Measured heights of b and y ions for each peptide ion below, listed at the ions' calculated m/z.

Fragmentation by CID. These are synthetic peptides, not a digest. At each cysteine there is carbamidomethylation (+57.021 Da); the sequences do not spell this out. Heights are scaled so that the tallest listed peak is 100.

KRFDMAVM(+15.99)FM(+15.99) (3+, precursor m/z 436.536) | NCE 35
[166.053,16] <y1>
[274.153,8] <b4^2>
[313.122,25] <y2>
[375.192,3] <b6^2>
[424.726,11] <b7^2>
[460.157,4] <y3>
[498.244,35] <b8^2>
[547.299,2] <b4>
[559.225,4] <y4>
[571.778,100] <b9^2>
[630.263,1] <y5>
[761.303,1] <y6>

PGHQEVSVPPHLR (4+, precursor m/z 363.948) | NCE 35
[146.574,2] <b3^2>
[155.081,1] <b2>
[175.119,3] <y1>
[210.603,4] <b4^2>
[213.135,4] <y3^2>
[261.661,9] <y4^2>
[269.161,1] <y7^3>
[275.124,20] <b5^2>
[288.203,10] <y2>
[292.140,10] <b3>
[302.184,5] <y8^3>
[310.187,100] <y5^2>
[324.659,12] <b6^2>
[345.198,23] <y9^3>
[368.175,2] <b7^2>
[387.884,5] <y10^3>
[389.196,3] <b11^3>
[403.238,4] <y7^2>
[417.709,7] <b8^2>
[420.199,3] <b4>
[425.262,12] <y3>
[426.891,2] <b12^3>
[452.772,16] <y8^2>
[466.235,3] <b9^2>
[514.762,1] <b10^2>
[517.293,6] <y9^2>
[522.315,16] <y4>
[549.242,6] <b5>
[619.367,17] <y5>
[718.436,2] <y6>
[735.342,1] <b7>

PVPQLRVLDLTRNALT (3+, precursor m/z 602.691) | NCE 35
[197.128,3] <b2>
[787.462,6] <b14^2>
[788.462,3] <y7>
[805.473,100] <y14^2>
[844.004,12] <b15^2>

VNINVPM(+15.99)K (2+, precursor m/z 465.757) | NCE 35
[147.113,4] <y1>
[214.119,67] <b2>
[294.148,3] <y2>
[327.203,23] <b3>
[359.202,7] <y6^2>
[391.201,100] <y3>
[416.223,12] <y7^2>
[441.246,13] <b4>
[490.269,31] <y4>
[540.314,38] <b5>
[604.312,79] <y5>
[637.367,5] <b6>
[717.396,99] <y6>
[784.402,7] <b7>
[831.439,14] <y7>

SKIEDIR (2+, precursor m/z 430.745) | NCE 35
[175.119,8] <y1>
[216.134,28] <b2>
[287.148,3] <b5^2>
[288.203,34] <y2>
[323.182,2] <y5^2>
[329.218,15] <b3>
[387.229,12] <y6^2>
[403.230,16] <y3>
[458.261,4] <b4>
[532.273,44] <y4>
[573.288,24] <b5>
[645.357,100] <y5>
[686.372,3] <b6>